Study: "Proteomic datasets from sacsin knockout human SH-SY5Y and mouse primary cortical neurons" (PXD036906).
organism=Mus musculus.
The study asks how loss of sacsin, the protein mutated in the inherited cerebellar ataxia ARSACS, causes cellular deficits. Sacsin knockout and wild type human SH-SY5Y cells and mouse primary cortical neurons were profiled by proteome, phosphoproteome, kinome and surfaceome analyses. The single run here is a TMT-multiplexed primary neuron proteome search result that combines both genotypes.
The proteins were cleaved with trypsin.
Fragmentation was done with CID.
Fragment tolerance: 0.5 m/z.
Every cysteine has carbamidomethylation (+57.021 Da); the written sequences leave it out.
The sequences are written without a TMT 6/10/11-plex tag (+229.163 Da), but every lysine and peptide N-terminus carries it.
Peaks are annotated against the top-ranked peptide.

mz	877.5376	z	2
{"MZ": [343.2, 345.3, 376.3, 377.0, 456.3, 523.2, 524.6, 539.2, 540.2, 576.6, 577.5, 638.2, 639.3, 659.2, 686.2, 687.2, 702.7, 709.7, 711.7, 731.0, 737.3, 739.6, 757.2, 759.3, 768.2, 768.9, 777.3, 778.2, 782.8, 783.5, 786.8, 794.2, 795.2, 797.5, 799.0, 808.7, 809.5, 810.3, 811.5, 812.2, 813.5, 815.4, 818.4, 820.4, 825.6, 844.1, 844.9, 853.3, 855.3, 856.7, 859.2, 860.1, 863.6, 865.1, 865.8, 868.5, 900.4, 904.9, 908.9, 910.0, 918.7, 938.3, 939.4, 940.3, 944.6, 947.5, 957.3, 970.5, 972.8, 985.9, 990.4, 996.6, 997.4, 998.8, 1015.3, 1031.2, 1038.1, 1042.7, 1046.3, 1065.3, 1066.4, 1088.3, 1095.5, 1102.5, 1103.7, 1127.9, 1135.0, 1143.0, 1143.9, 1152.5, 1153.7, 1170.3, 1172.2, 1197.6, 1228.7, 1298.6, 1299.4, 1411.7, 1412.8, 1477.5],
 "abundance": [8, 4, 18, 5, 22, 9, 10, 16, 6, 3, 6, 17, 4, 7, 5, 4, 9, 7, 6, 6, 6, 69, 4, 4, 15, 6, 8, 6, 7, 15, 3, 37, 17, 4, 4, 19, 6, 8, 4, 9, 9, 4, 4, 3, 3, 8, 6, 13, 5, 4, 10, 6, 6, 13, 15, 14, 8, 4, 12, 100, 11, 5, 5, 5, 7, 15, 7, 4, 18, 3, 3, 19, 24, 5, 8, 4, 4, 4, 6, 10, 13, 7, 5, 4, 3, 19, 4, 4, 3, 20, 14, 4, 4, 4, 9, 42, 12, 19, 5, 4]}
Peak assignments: y1 +K = 376.3; y2 +Y = 539.2; y4 +SL = 739.6; y5 +A = 810.3; y9 = 1298.6; y10 +L = 1411.7; b1 +I = 343.2; b2 +L = 456.3; b5 +PIM = 797.5; b6 +F = 944.6; b7 +A = 1015.3; b8 +S = 1102.5; b9-H2O = 1197.6; precursor-H2O^2+ = 868.5; y2 M+1 = 540.2; y9 M+1 = 1299.4; y10 M+1 = 1412.8
Proposed peptides:
1) ILPIMFASLYK: 0.99
Modifications: only the fixed ones
Molecular formula: C80[13C]8H142N14[15N]2O18S
Calculated mass: 1753.0618 Da
Precursor mass error: -0.6 ppm
Intensity explained: 26%
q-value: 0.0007
Protein match: Serine/threonine-protein phosphatase 2A 56 kDa regulatory subunit alpha isoform (Ppp2r5a, Q6PD03)
Residues: 391-401